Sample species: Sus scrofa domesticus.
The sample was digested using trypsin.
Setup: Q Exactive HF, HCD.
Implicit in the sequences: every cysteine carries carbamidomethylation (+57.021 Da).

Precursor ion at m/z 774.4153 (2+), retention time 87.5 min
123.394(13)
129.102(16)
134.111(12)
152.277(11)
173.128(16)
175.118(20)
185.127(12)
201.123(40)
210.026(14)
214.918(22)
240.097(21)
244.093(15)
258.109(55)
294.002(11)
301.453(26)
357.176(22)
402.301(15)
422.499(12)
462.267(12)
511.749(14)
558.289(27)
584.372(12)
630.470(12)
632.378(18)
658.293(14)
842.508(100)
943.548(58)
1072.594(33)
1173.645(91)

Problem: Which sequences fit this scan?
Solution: SSTVTETPIAVVTSR
Estimated probability: 99%

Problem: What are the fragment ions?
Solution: 175.12 y1 | 462.27 y4 | 632.38 y6 | 842.51 y8 | 943.55 y9 | 1072.59 y10 | 1173.65 y11 | 258.11 b3-H2O | 357.18 b4-H2O | 173.13 int(TV-CO) | 185.13 int(IA) | 201.12 int(TV)

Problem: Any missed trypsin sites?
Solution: No, none.

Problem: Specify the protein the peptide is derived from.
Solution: Serine/threonine-protein kinase Nek9 (NEK9, A0A4X1TBE5), residues 442 to 456 (shared; other genes: 4).